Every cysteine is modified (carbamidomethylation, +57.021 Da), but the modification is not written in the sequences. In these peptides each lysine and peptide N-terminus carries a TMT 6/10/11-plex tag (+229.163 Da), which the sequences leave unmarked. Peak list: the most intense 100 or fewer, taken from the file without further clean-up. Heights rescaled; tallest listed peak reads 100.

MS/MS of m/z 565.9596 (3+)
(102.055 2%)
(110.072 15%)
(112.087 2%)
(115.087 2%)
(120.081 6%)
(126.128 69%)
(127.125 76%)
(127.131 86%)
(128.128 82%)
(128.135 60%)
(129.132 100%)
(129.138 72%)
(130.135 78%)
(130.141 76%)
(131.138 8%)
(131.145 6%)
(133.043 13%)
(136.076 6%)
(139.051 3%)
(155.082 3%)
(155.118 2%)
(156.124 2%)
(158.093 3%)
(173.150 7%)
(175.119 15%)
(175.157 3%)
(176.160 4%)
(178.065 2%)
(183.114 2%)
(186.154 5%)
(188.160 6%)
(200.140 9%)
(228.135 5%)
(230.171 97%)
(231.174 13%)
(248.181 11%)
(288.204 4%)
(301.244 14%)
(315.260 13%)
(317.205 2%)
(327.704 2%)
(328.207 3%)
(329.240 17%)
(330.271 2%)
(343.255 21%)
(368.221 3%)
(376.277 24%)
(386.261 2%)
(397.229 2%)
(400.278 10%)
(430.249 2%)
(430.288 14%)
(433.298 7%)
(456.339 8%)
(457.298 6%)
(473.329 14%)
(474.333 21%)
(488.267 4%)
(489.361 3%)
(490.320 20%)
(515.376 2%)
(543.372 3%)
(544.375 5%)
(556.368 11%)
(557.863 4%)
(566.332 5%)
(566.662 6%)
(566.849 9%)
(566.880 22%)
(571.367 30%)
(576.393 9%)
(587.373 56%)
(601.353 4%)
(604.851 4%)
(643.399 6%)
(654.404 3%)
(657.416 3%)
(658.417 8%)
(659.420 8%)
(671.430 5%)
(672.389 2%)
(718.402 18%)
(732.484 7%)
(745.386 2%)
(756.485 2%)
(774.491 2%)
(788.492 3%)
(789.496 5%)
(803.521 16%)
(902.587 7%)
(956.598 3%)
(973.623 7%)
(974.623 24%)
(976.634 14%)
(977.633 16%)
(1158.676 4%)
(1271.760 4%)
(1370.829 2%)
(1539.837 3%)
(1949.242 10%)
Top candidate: ILDM[Oxidation]CCAPGGK
Estimated confidence: 99%
Molecular formula: C65[13C]8H124N16[15N]2O21S3
Theoretical neutral mass: 1694.8560 Da
Intensity explained: 69%
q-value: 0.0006
Species: Homo sapiens
Measured neutral mass: 1694.857 Da
Labelled peaks: reporter 129.13, cleaved tag 230.17, reporter 127.13, reporter 128.13, reporter 130.14, reporter 127.13, reporter 130.14, reporter 129.14, reporter 126.13, reporter 128.14, y4 587.37, b3 571.37, y1 376.28, b1 343.26, y3 490.32, b4 718.40, a1 315.26, immonium C(cam) 133.04, cleaved tag iso1 231.17, reporter 131.14, b2 456.34, y5 658.42, y2 433.30, reporter 131.15, a3 543.37, b4-CH4SO 654.40

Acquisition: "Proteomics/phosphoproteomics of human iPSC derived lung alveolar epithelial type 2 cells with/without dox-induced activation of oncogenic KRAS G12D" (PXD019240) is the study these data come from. Source species: Homo sapiens. Conditions of this sample: strain: iPSC line with NKX2-1 GFP and SFTPC tdTomato reporters; material: iPSC-derived alveolar epithelial type 2 cells; genotype: doxycycline-inducible KRAS G12D in AAVS1; extract: whole proteome; tmt mix: doxycycline vs vehicle. The peptides come from proteins digested with trypsin. The peptides were measured on Q Exactive HF-X. Note that fragments of known charge are reported as if singly charged.